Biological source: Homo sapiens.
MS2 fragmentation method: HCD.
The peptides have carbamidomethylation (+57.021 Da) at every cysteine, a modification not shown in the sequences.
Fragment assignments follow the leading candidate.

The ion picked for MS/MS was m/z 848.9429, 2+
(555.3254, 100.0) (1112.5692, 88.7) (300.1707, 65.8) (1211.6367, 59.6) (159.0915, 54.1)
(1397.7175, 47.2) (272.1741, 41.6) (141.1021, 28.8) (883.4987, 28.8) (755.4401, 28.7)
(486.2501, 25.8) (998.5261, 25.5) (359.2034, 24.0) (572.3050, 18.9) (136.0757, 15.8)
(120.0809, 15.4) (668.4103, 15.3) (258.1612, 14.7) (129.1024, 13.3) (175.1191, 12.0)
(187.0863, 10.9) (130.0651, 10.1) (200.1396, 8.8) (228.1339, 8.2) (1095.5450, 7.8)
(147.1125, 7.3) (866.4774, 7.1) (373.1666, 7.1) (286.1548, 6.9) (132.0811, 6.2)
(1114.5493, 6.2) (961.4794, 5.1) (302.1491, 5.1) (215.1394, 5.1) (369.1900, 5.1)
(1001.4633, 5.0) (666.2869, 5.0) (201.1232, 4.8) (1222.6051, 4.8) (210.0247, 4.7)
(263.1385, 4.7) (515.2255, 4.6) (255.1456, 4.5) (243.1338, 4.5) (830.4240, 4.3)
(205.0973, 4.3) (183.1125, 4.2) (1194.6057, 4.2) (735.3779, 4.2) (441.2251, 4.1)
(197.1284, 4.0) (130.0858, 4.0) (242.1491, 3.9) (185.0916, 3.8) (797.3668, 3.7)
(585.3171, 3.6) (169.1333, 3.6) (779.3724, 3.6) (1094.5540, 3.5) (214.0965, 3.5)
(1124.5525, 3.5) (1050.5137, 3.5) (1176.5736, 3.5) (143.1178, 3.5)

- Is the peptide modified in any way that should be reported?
  Yes, the peptide is modified: deamidation on N6.

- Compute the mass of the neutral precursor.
  Computed: 1695.871 Da. Method: (m/z − 1.00728) × 2.

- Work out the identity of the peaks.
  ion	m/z
imm W	159.0915
internal PV-CO	169.1333
y1	175.1191
internal SL-H2O	183.1125
internal SP	185.0916
internal PV	197.1284
internal SL	201.1232
y2-NH3	255.1456
internal WV-CO	258.1612
y2	272.1741
internal WV	286.1548
b2	300.1707
y3	359.2034
internal WW	373.1666
b3	486.2501
internal WVNN(deam)	515.2255
y5	555.3254
b4	585.3171
y6	668.4103
y7	755.4401
b6-NH3	797.3668
y8-NH3	866.4774
y8	883.4987
y9	998.5261
y10-H2O	1094.5540
y10-NH3	1095.5450
y10	1112.5692
b9-H2O	1124.5525
y11-NH3	1194.6057
y11	1211.6367
y12	1397.7175

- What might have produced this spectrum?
  #1 LWWVNN(deam)QSLPVSPR	99%

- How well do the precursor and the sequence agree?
  theoretical_mz=848.9439; error=-1.2 ppm.